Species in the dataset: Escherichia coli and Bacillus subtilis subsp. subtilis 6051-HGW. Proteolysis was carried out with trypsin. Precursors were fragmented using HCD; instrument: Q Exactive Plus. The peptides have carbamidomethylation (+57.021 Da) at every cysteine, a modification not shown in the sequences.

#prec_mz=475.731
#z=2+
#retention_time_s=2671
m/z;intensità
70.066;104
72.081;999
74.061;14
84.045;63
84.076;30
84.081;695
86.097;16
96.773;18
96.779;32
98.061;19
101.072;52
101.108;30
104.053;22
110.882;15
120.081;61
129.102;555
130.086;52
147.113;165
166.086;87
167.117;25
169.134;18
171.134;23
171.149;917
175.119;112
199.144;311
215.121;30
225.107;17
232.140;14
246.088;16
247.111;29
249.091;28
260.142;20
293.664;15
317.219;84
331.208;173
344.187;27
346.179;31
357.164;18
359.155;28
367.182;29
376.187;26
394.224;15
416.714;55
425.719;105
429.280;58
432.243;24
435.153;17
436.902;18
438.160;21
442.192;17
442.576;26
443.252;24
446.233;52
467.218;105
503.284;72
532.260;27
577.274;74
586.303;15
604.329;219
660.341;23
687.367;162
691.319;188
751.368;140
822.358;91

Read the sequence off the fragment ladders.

Taking the precursor at m/z 475.731 with its charge of 2+, we get a neutral mass of 949.447 Da.

y fragments, read from the C-terminus, starting with one water and one proton (19.018):
y1 175.119: +156.101 = R
y(n) 331.208: +156.089 = a mass that would fit R, or G + V
y(n) 446.233: +115.025 = D
y(n) 577.274: +131.041 = M
y(n) 691.319: +114.045 = N
y(n) 822.358: +131.039 = M
End of the y ladder to MH+: 128.10 = K

That gives KMNMD<gap 156.089>R; these steps do not settle the rest.

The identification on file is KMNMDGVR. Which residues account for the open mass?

The gap of 156.089 is GV, calculated 156.090.
Peptide mass: 949.447 Da (calculated).

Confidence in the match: 99%
Ions assigned: 72.08: imm V; 84.08: imm K-NH3; 101.11: a1; 104.05: imm M; 175.12: y1; 260.14: b2; 331.21: y3; 446.23: y4; 467.22: precursor-NH3^2; 577.27: y5; 691.32: y6; 822.36: y7
Likely co-fragmented peptide: VVM[Oxidation]TADAVK, 2+, precursor 475.25. Ions: 147.11: y1; 199.14: b2; 317.22: y3; 346.18: b3; 432.24: y4; 503.28: y5; 604.33: y6; 751.37: y7